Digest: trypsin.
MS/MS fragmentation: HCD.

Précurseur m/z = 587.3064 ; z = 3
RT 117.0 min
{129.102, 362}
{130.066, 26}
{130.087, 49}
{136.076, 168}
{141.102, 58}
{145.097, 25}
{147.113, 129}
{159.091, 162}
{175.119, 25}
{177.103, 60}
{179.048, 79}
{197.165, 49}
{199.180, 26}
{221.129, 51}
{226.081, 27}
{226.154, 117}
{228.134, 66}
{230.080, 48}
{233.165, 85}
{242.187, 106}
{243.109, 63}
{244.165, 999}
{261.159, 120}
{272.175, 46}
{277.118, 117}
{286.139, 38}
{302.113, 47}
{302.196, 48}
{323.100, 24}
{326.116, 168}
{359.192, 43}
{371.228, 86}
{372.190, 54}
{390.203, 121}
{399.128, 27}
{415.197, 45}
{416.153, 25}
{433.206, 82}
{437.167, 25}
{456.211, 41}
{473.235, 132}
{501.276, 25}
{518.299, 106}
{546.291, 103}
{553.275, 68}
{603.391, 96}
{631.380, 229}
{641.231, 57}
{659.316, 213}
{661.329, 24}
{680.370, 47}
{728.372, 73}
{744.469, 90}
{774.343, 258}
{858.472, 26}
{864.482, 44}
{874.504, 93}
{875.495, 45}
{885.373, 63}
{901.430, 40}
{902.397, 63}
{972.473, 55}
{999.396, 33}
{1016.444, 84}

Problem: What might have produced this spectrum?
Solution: LKEFILNQDWNDPK
Confidence: almost certain, 99%

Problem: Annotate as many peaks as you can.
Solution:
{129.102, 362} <y(1)-H2O>
{130.066, 26} <?>
{130.087, 49} <y(1)-NH3>
{136.076, 168} <?>
{141.102, 58} <?>
{145.097, 25} <?>
{147.113, 129} <y(1)>
{159.091, 162} <imm. W>
{175.119, 25} <?>
{177.103, 60} <?>
{179.048, 79} <?>
{197.165, 49} <?>
{199.180, 26} <?>
{221.129, 51} <?>
{226.081, 27} <?>
{226.154, 117} <y(2)-H2O>
{228.134, 66} <LN internal>
{230.080, 48} <?>
{233.165, 85} <FI-CO internal>
{242.187, 106} <b(2)>
{243.109, 63} <NQ internal>
{244.165, 999} <y(2)>
{261.159, 120} <FI internal>
{272.175, 46} <?>
{277.118, 117} <EF internal>
{286.139, 38} <?>
{302.113, 47} <DW internal>
{302.196, 48} <?>
{323.100, 24} <?>
{326.116, 168} <?>
{359.192, 43} <y(3)>
{371.228, 86} <b(3)>
{372.190, 54} <EFI-H2O internal>
{390.203, 121} <EFI internal>
{399.128, 27} <?>
{415.197, 45} <?>
{416.153, 25} <DWN internal>
{433.206, 82} <?>
{437.167, 25} <?>
{456.211, 41} <y(4)-NH3>
{473.235, 132} <y(4)>
{501.276, 25} <b(4)-NH3>
{518.299, 106} <b(4)>
{546.291, 103} <?>
{553.275, 68} <?>
{603.391, 96} <?>
{631.380, 229} <b(5)>
{641.231, 57} <?>
{659.316, 213} <y(5)>
{661.329, 24} <?>
{680.370, 47} <?>
{728.372, 73} <?>
{744.469, 90} <b(6)>
{774.343, 258} <y(6)>
{858.472, 26} <?>
{864.482, 44} <?>
{874.504, 93} <?>
{875.495, 45} <?>
{885.373, 63} <y(7)-NH3>
{901.430, 40} <?>
{902.397, 63} <y(7)>
{972.473, 55} <?>
{999.396, 33} <?>
{1016.444, 84} <y(8)>